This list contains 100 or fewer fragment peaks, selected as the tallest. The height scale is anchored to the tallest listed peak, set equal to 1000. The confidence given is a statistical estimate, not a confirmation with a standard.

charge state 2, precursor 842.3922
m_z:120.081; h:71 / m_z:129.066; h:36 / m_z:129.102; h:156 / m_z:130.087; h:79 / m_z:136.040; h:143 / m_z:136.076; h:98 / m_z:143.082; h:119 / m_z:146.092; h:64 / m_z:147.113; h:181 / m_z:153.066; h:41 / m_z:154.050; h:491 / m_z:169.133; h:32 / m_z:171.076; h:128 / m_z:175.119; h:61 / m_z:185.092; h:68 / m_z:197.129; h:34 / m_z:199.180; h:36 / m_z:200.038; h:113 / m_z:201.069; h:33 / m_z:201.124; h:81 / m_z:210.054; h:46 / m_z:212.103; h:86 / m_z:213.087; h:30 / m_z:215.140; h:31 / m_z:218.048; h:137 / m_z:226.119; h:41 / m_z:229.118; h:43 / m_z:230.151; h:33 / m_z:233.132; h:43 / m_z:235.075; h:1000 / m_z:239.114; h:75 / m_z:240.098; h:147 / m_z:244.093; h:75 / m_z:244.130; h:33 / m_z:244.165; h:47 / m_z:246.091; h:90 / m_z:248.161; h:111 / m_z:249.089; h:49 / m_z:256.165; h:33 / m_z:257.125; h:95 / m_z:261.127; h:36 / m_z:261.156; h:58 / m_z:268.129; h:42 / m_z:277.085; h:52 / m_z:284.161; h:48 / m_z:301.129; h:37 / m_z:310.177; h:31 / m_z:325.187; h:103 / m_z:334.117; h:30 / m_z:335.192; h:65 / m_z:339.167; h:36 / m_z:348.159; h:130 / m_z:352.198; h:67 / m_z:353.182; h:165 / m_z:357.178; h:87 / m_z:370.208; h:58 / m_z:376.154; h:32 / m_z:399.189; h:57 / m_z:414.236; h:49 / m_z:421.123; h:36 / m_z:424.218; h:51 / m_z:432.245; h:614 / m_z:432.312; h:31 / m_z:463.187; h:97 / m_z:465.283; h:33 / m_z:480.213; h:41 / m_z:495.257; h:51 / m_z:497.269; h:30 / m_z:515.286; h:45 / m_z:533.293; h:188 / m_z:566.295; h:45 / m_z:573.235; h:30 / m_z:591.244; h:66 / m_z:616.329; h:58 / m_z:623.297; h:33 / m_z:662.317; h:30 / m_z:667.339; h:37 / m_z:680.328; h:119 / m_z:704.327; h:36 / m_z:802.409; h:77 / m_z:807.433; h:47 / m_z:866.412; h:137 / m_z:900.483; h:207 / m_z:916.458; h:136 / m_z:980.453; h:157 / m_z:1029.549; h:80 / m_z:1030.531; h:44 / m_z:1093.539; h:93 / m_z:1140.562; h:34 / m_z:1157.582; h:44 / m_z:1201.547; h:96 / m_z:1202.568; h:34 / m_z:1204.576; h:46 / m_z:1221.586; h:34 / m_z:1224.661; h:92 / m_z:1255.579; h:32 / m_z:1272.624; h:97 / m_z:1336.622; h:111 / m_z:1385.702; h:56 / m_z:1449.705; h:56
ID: SM[Oxidation]IDQLNWM[Oxidation]TPSTK (prob. 99%)
Monoisotopic mass: 1682.7644 Da; Intensity explained: 50%; Backbone bonds with an ion: 12 of 13; Source protein: Peptidase_M13_N domain-containing protein (nep-17, O45569); Residues whose order the peaks leave open: S1-M2
Fragment assignments:
| m/z | ion |
|---|---|
| 129.102 | y1-18 |
| 130.087 | y1-17 |
| 147.113 | y1 |
| 171.076 | b2-64 |
| 230.151 | y2-18 |
| 235.075 | b2 |
| 248.161 | y2 |
| 284.161 | b3-64 |
| 335.192 | y3 |
| 348.159 | b3 |
| 357.178 | internal IDQ |
| 376.154 | internal M[Oxidation]ID |
| 399.189 | b4-64 |
| 414.236 | y4-18 |
| 432.245 | y4 |
| 463.187 | b4 |
| 515.286 | y5-18 |
| 533.293 | y5 |
| 573.235 | b5-18 |
| 591.244 | b5 |
| 616.329 | y6-64 |
| 662.317 | y6-18 |
| 680.328 | y6 |
| 704.327 | b6 |
| 802.409 | y7-64 |
| 866.412 | y7 |
| 916.458 | y8-64 |
| 980.453 | y8 |
| 1093.539 | y9 |
| 1204.576 | y10-17 |
| 1221.586 | y10 |
| 1272.624 | y11-64 |
| 1336.622 | y11 |
| 1385.702 | y12-64 |
| 1449.705 | y12 |

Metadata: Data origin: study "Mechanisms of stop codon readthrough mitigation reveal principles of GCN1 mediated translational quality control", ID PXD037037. Species in the dataset: Caenorhabditis elegans and Homo sapiens. Enzyme used for proteolysis: trypsin. Data were collected with HCD fragmentation on Q Exactive HF.